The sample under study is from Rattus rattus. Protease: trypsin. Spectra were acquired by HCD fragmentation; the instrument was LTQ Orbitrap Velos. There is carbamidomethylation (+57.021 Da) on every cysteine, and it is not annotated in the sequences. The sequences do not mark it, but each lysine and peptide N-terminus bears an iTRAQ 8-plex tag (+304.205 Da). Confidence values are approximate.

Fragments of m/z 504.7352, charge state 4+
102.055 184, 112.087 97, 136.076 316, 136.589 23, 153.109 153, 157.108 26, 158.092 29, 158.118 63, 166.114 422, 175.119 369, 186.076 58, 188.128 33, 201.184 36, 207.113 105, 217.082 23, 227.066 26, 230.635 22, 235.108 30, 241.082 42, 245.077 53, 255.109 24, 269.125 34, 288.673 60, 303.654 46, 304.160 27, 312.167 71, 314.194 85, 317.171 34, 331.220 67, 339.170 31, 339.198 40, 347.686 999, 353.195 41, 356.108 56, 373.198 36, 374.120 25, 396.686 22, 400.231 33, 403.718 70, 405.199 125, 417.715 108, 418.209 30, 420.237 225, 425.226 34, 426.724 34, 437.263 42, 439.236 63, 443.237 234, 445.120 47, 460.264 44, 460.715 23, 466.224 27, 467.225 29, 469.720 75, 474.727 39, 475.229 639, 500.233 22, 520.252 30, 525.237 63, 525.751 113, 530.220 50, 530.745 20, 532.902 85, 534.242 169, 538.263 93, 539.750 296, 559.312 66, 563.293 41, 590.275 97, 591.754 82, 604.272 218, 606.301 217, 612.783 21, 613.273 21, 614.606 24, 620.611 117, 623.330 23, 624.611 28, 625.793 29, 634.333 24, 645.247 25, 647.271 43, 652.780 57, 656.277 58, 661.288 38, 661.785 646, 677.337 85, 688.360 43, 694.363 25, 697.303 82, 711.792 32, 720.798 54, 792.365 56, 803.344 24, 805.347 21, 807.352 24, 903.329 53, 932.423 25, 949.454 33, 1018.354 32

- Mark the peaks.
  175.119 → y1
331.220 → y2
166.114 → y2 2+
460.264 → y3
230.635 → y3 2+
623.330 → y4
312.167 → y4 2+
694.363 → y5
347.686 → y5 2+
405.199 → y6 2+
469.720 → y7 2+
534.242 → y8 2+
591.754 → y9 2+
656.277 → y10 2+
720.798 → y11 2+
532.902 → y12 3+
420.237 → b1
288.673 → b2 2+
353.195 → b3 2+
417.715 → b4 2+
949.454 → b5
475.229 → b5 2+
539.750 → b6 2+
604.272 → b7 2+
661.785 → b8 2+
697.303 → b9 2+
614.606 → b12 3+
157.108 → y1-H2O
158.092 → y1-NH3
314.194 → y2-NH3
443.237 → y3-NH3
606.301 → y4-NH3
303.654 → y4-NH3 2+
677.337 → y5-NH3
339.170 → y5-NH3 2+
792.365 → y6-NH3
396.686 → y6-NH3 2+
460.715 → y7-H2O 2+
525.237 → y8-H2O 2+
647.271 → y10-H2O 2+
711.792 → y11-H2O 2+
559.312 → b2-NH3
688.360 → b3-NH3
932.423 → b5-NH3
466.224 → b5-H2O 2+
530.745 → b6-H2O 2+
652.780 → b8-H2O 2+
500.233 → p-H2O 4+
207.113 → internal-AY-CO
217.082 → internal-ED-CO
227.066 → internal-ED-H2O
235.108 → internal-AY
245.077 → internal-ED
356.108 → internal-EED-H2O
374.120 → internal-EED
520.252 → internal-AYER
530.220 → internal-REED
102.055 → imm. E
112.087 → imm. R-NH3
136.076 → imm. Y
304.160 → y4-NH3 2+ isotope

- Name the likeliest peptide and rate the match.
  #1 DREEDEEDAYERR 99%

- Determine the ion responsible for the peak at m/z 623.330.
  The ion y4 gives the peak at m/z 623.330; it corresponds to the last 4 residues (YERR), charge 1+.

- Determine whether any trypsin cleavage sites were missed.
  n = 2; after R2 and R12.